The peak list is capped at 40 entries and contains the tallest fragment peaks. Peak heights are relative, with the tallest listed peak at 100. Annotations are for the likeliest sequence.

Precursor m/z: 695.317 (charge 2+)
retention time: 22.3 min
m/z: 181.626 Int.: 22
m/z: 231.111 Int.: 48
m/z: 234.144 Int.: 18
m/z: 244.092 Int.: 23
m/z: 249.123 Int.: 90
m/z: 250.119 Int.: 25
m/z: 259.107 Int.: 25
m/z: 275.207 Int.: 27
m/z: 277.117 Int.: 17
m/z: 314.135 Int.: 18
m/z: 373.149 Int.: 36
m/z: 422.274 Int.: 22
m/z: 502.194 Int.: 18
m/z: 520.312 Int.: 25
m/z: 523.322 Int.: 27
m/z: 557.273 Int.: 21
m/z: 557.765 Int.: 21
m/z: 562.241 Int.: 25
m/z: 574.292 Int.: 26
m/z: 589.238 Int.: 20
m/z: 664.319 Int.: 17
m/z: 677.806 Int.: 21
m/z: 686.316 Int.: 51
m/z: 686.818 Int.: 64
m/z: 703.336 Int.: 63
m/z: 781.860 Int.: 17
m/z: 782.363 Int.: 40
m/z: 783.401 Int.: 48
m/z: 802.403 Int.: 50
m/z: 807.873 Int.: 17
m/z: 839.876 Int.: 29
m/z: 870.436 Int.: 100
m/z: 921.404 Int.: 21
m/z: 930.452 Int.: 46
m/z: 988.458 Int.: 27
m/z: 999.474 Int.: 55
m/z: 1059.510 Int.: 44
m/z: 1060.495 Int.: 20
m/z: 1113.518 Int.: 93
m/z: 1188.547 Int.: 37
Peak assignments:
y2: 275.21
y3: 422.27
y4: 523.32
y6: 783.40
y7: 870.44
y8: 999.47
y9: 1113.52
b2: 277.12
b2-18: 259.11
b3-18: 373.15
b4-18: 502.19
a2: 249.12
parent-18^2: 686.32
internal-NE: 244.09
parent-18^2 isotope: 686.82
Best match: EFNESMETFKK (secure, 99%)
Chemical formula: C61H92N14O21S
Intensity explained: 49%
Backbone bonds with an ion: 7 of 10
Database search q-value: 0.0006
Residues the ladder does not order: E1-F2, M6-E7

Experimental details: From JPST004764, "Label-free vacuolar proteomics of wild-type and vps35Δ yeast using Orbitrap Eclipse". The sample under study is from Saccharomyces cerevisiae. The study asks which proteins, especially retromer cargoes, accumulate in the vacuole when the retromer subunit Vps35 is missing. Vacuoles were isolated from wild-type and vps35 deletion budding yeast grown to stationary phase and compared by label-free proteomics. Recorded for this sample: strain: BY4741; material: isolated vacuoles; genotype: vps35 deletion; time: stationary phase. Digestion: trypsin. The spectra come from Orbitrap Eclipse, and fragmentation was by HCD.